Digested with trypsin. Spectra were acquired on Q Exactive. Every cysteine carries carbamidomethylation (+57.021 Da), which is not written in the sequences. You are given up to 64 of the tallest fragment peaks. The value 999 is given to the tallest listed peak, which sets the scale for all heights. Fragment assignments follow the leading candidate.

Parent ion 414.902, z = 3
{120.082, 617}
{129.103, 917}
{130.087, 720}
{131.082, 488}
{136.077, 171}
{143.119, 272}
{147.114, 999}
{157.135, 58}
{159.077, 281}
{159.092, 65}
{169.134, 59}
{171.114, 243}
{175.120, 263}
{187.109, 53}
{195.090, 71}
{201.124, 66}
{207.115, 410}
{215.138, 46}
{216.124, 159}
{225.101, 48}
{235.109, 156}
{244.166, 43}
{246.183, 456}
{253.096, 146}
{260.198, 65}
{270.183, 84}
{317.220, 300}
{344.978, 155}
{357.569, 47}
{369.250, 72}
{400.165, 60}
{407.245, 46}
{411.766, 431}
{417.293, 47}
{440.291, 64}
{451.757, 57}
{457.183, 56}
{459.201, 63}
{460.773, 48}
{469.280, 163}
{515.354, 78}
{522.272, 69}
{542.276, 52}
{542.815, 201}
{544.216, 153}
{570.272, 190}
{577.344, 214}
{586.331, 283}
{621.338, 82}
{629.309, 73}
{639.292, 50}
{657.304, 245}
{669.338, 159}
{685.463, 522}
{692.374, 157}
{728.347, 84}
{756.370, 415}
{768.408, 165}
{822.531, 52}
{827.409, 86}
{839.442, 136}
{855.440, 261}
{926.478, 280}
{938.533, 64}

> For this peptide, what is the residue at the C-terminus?
Lysine, symbol K.

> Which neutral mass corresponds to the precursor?
From (m/z − 1.00728) × 3 we get 1241.684 Da.

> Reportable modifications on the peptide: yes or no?
No, none to report.

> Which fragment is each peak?
y1 at 147.114, y1-H2O at 129.103, y1-NH3 at 130.087, imm(F) at 120.082, y7 at 685.463, a2 at 131.082, y2 at 246.183, y8^2+ at 411.766, int(SF-CO) at 207.115, y3 at 317.220, y11^2+ at 586.331, b2 at 159.077, b9 at 926.478, int(GL-CO) at 143.119, int(GL) at 171.114, y10^2+ at 542.815, y9^2+ at 469.280, int(SF) at 235.109, int(DH) at 253.096, b8 at 827.409, int(GLV) at 270.183, b7 at 728.347, y5 at 515.354, int(GLVV) at 369.250, int(HG) at 195.090, int(FDH) at 400.165, int(FDHG) at 457.183, y8 at 822.531, int(DH-CO) at 225.101, int(HGLV) at 407.245

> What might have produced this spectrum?
ASFDHGLVVAVK
Estimated confidence: confident